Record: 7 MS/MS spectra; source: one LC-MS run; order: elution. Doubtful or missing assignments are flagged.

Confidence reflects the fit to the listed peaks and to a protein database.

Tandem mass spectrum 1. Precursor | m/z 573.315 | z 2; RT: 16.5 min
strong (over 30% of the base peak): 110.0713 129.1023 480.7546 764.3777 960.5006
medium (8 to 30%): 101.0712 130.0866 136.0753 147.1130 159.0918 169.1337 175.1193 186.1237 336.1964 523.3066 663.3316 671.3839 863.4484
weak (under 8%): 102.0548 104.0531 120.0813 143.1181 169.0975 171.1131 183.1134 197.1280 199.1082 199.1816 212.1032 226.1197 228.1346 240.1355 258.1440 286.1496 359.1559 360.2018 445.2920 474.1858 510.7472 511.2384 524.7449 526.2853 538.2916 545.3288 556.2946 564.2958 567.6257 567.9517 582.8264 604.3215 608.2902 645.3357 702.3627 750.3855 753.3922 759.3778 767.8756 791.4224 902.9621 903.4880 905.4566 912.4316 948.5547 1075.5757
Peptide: no confident match

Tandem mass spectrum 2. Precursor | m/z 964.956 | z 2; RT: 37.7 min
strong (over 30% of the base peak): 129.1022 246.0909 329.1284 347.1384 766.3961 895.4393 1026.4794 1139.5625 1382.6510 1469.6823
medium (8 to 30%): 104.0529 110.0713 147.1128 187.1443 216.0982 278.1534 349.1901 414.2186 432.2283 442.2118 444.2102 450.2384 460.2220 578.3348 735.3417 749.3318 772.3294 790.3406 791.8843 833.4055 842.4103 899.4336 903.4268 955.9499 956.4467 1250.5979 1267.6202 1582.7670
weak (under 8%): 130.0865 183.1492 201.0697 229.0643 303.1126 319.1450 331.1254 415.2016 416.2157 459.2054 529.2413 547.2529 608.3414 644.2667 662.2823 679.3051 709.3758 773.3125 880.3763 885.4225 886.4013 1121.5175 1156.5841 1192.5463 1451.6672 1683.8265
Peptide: not identified

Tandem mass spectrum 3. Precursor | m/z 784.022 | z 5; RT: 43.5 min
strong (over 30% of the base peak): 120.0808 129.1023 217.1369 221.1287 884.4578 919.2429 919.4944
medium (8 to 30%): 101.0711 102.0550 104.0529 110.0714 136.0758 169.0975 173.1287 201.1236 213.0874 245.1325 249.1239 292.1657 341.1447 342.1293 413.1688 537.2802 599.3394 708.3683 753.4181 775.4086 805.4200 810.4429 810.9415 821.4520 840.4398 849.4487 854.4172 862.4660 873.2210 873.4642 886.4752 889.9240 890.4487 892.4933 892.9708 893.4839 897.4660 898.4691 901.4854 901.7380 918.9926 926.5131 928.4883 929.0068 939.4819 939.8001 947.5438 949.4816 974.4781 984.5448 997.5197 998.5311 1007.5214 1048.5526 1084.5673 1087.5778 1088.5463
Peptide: unassigned

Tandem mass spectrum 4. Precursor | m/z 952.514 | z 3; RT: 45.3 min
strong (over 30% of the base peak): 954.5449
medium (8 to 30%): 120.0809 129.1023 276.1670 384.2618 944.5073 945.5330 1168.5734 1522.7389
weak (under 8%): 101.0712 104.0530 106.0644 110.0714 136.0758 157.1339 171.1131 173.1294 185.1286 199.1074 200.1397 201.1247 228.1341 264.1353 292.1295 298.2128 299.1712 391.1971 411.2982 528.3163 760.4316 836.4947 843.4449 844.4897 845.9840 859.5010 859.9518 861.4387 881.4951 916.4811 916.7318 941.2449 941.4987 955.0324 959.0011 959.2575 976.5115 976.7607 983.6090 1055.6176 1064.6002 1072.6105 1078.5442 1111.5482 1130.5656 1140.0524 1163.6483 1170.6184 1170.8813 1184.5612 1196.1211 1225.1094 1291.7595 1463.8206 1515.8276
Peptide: unassigned

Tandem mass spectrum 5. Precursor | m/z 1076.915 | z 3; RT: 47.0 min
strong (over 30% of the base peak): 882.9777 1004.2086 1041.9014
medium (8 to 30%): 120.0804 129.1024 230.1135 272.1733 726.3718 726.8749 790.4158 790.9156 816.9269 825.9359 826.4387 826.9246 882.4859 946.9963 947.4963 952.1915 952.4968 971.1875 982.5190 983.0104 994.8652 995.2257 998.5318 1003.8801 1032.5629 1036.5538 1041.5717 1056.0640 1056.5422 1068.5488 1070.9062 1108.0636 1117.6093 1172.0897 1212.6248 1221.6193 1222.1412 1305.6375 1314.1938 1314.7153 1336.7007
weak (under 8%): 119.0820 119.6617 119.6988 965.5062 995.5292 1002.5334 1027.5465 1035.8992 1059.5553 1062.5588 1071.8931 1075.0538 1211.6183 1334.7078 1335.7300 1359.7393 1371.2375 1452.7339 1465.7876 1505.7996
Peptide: not identified

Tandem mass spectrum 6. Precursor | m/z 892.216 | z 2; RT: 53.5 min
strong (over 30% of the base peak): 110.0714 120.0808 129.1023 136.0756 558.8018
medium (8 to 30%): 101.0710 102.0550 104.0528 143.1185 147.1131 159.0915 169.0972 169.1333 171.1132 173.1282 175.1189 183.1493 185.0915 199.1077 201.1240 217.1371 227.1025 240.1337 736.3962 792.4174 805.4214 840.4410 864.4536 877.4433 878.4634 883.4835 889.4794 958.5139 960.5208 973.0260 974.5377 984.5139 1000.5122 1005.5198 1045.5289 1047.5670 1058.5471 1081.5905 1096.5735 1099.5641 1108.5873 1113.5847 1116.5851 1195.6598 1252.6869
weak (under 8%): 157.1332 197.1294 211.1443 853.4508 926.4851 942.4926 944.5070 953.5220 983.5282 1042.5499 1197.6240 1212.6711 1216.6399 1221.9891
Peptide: no reliable match

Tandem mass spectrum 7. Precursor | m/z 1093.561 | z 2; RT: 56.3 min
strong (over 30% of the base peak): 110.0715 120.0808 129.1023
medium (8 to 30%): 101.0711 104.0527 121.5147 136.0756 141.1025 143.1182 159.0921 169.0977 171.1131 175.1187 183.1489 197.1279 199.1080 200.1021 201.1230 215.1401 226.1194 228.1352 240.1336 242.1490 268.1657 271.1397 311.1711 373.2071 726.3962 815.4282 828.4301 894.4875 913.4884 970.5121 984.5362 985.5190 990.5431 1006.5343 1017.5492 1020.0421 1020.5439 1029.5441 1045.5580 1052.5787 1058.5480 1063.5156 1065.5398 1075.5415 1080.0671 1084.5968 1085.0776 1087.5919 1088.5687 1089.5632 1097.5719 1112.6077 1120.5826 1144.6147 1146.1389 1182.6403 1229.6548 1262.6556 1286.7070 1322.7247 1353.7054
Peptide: no reliable match

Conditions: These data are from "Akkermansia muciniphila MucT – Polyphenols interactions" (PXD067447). In terms of species, the sample is from Akkermansia muciniphila ATCC BAA-835. The sample: strain: MucT (ATCC BAA-835); material: cells; medium: basal medium; treatment: vehicle control; time: 21 h. Peptides were produced with trypsin as the protease. Setup: Orbitrap Exploris 480, HCD.